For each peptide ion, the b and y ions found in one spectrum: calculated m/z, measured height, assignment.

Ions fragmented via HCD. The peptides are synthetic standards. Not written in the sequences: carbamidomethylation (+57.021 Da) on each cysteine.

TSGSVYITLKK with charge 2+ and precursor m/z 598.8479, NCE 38
147.113 (328) <y1>
189.087 (820) <b2>
246.108 (119) <b3>
275.208 (790) <y2>
333.140 (164) <b4>
383.247 (30) <y6++>
388.292 (418) <y3>
432.209 (45) <b5>
432.781 (30) <y7++>
476.297 (30) <y8++>
489.340 (924) <y4>
504.808 (60) <y9++>
548.324 (45) <y10++>
595.272 (30) <b6>
602.424 (552) <y5>
708.356 (15) <b7>
765.487 (999) <y6>
864.555 (239) <y7>
951.587 (164) <y8>
1008.609 (403) <y9>
1095.641 (134) <y10>

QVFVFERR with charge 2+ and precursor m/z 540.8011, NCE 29
175.119 (969) <y1>
228.134 (559) <b2>
331.220 (999) <y2>
353.703 (70) <y5++>
375.203 (310) <b3>
427.238 (380) <y6++>
453.745 (40) <b7++>
460.263 (70) <y3>
474.271 (140) <b4>
476.772 (160) <y7++>
607.331 (290) <y4>
621.340 (40) <b5>
706.399 (280) <y5>
750.382 (150) <b6>
853.468 (669) <y6>
906.483 (290) <b7>

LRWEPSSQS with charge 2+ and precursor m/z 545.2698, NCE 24
106.050 (70) <y1>
234.108 (170) <y2>
270.192 (100) <b2>
321.140 (120) <y3>
341.687 (70) <b5++>
385.203 (190) <b6++>
428.719 (190) <b7++>
456.272 (40) <b3>
492.749 (390) <b8++>
505.225 (410) <y5>
585.314 (999) <b4>
682.367 (90) <b5>
769.399 (559) <b6>
856.431 (549) <b7>
984.490 (140) <b8>

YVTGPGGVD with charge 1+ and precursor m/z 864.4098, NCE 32
233.113 (10) <y2>
263.139 (70) <b2>
290.135 (20) <y3>
347.156 (30) <y4>
364.187 (30) <b3>
421.208 (30) <b4>
444.209 (999) <y5>
501.230 (500) <y6>
518.261 (10) <b5>
575.282 (30) <b6>
602.278 (420) <y7>
632.304 (110) <b7>
701.346 (30) <y8>
731.372 (80) <b8>

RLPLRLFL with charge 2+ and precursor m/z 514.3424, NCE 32
132.102 (220) <y1>
270.192 (230) <b2>
279.170 (310) <y2>
318.719 (430) <b5++>
367.245 (70) <b3>
375.261 (140) <b6++>
379.750 (140) <y6++>
448.795 (280) <b7++>
480.329 (140) <b4>
548.355 (30) <y4>
661.440 (30) <y5>
758.492 (999) <y6>
871.576 (470) <y7>

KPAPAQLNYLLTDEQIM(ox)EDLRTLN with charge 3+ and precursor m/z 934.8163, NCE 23
492.269 (250) <b9++>
503.294 (500) <y4>
548.811 (500) <b10++>
605.353 (500) <b11++>
655.877 (500) <b12++>
713.390 (500) <b13++>
777.912 (500) <b14++>
841.941 (999) <b15++>
860.447 (250) <y7>
898.483 (749) <b16++>
1007.483 (500) <y8>
1036.522 (250) <b18++>
1096.615 (250) <b10>
1209.699 (250) <b11>
1228.628 (500) <b21++>
1279.152 (500) <b22++>

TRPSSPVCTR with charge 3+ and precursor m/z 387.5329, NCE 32
175.119 (999) <y1>
218.602 (10) <y3++>
258.156 (200) <b2>
265.140 (20) <b5++>
276.167 (100) <y2>
313.666 (40) <b6++>
316.663 (140) <y5++>
355.209 (70) <b3>
360.179 (210) <y6++>
403.695 (270) <y7++>
436.197 (999) <y3>
442.241 (110) <b4>
452.221 (220) <y8++>
529.273 (859) <b5>
530.272 (939) <y9++>
535.266 (440) <y4>
632.318 (250) <y5>
725.394 (20) <b7>

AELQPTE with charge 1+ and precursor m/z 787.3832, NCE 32
201.087 (450) <b2>
249.108 (200) <y2>
314.171 (290) <b3>
346.161 (999) <y3>
442.230 (80) <b4>
474.219 (40) <y4>

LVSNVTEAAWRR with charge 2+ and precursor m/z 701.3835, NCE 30
175.119 (810) <y1>
213.160 (607) <b2>
414.235 (149) <b4>
445.236 (67) <y7++>
494.770 (108) <y8++>
513.303 (108) <b5>
551.791 (230) <y9++>
588.336 (95) <y4>
595.307 (999) <y10++>
644.841 (405) <y11++>
659.374 (594) <y5>
889.464 (364) <y7>
1189.607 (310) <y10>
1227.648 (675) <b11>

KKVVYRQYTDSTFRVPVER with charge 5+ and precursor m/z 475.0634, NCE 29
129.102 (250) <b2++>
175.119 (190) <y1>
228.171 (20) <b4++>
250.645 (60) <y4++>
257.197 (40) <b2>
301.524 (20) <b7+++>
304.162 (190) <y2>
309.702 (10) <b5++>
335.194 (50) <y8+++>
355.878 (20) <b8+++>
356.266 (20) <b3>
364.205 (10) <y9+++>
378.230 (100) <y6++>
387.753 (30) <b6++>
389.561 (30) <b9+++>
403.230 (90) <y3>
427.903 (60) <b10+++>
451.764 (989) <y7++>
456.914 (30) <b11+++>
500.283 (200) <y4>
502.288 (729) <y8++>
533.314 (330) <b8++>
545.804 (999) <y9++>
583.838 (130) <b9++>
585.304 (140) <y14+++>
591.653 (60) <b14+++>
599.351 (60) <y5>
603.317 (849) <y10++>
624.676 (60) <b15+++>
639.659 (80) <y15+++>
641.351 (230) <b10++>
653.841 (70) <y11++>
684.867 (60) <b11++>

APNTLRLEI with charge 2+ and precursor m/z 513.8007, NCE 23
132.102 (94) <y1>
169.097 (113) <b2>
261.145 (19) <y2>
283.140 (19) <b3>
384.188 (57) <b4>
429.756 (57) <y7++>
448.253 (377) <b8++>
478.282 (999) <y8++>
497.272 (19) <b5>
530.330 (94) <y4>
643.414 (132) <y5>
653.373 (38) <b6>
744.461 (132) <y6>
766.457 (57) <b7>
858.504 (377) <y7>
895.500 (132) <b8>
955.557 (38) <y8>